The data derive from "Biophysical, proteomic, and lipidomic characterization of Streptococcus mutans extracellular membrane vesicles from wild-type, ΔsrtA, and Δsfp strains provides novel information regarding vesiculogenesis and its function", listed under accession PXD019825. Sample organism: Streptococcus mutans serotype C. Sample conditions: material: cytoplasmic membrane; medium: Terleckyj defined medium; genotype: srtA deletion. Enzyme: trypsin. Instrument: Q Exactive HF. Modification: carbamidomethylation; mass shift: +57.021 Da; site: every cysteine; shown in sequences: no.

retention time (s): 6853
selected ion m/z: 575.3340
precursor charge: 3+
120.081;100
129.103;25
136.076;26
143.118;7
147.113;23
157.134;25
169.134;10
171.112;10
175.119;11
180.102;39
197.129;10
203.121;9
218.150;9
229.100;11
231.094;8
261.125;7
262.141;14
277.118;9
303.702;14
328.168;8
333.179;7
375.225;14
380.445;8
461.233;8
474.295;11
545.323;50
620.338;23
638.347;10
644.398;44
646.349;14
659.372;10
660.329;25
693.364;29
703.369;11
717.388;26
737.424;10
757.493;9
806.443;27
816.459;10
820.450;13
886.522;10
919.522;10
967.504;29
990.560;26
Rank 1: VPVPTGSVTELVAVLDK
Confidence: confident
PTMs: none | Formula: C78H134N18O25 | Share of listed intensity explained: 38% | Source protein: Glyceraldehyde-3-phosphate dehydrogenase (gapC, Q8DVV3) | Species: Streptococcus mutans
Marked peaks:
ion	m/z
y1-H2O	129.103
y1	147.113
a2	169.134
b2	197.129
y2	262.141
y3	375.225
y4	474.295
y5	545.323
b7-H2O	620.338
b7	638.347
y6	644.398
b8	737.424
y7	757.493
b9-H2O	820.450
y8	886.522
b10	967.504